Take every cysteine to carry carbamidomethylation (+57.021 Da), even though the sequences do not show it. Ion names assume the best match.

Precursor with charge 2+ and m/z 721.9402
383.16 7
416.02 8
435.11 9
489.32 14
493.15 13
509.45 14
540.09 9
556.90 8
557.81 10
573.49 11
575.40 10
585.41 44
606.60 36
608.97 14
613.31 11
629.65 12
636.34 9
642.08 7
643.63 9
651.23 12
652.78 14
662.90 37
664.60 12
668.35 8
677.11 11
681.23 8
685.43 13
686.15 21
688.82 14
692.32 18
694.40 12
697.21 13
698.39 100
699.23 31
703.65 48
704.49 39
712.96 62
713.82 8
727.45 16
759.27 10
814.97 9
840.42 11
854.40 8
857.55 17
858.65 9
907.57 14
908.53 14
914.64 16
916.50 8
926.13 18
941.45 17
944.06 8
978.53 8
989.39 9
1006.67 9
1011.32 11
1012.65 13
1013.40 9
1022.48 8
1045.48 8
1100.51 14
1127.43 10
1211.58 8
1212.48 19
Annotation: 727.45 y7; 840.42 y8; 941.45 y9; 1012.65 y10; 914.64 b9; 585.41 b6-H2O; 698.39 b7-H2O; 575.40 a6; 613.31 y6-NH3 or y12++; 712.96 precursor-H2O++; 699.23 b7-H2O M+1
Best hit: AFVLATIPTIIGAR
Confidence: 99%
Formula: C68H115N17O17 | Theoretical neutral mass: 1441.8657 Da | Precursor mass error: +0.1 ppm | Cleavages seen: 5 of 13 | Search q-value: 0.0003

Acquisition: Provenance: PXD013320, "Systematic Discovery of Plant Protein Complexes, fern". Species: Ceratopteris richardii. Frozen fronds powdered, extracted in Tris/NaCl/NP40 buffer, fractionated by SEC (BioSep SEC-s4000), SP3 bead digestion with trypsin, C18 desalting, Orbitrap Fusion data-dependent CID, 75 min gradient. The sample: run type: fraction series; material: frond extract; extract: native extract, size exclusion chromatography. Proteolytic enzyme: trypsin. The measurements were made on Orbitrap Fusion. Fragment tolerance: 0.5 m/z.